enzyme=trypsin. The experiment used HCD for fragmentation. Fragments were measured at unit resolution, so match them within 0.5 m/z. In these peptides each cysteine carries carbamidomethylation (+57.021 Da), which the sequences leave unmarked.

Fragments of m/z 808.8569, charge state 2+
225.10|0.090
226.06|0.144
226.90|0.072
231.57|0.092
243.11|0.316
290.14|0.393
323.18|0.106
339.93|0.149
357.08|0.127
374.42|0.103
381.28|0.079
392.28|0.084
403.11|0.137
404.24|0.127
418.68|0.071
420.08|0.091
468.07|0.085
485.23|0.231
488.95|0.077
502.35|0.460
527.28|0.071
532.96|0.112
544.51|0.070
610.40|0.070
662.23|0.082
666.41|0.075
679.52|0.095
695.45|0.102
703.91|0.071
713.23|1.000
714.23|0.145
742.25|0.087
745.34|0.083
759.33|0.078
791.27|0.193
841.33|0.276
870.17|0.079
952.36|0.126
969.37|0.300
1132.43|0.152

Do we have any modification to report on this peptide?
No, there is none to report.

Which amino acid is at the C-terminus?
Arginine, symbol R.

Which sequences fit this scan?
NQNQYQQPNPDDR
Confidence in the match: 0.99

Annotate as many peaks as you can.
225.10	b2-H2O
226.06	b2-NH3
243.11	b2
290.14	y2
357.08	b3
468.07	b4-NH3
485.23	b4 or y8++
502.35	y4
713.23	y6
714.23	y6 M+1
759.33	b6-NH3
841.33	y7
952.36	y8-NH3
969.37	y8
1132.43	y9

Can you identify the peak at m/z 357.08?
Assignment for m/z 357.08: b3, i.e. the first 3 residues (NQN), charge 1+.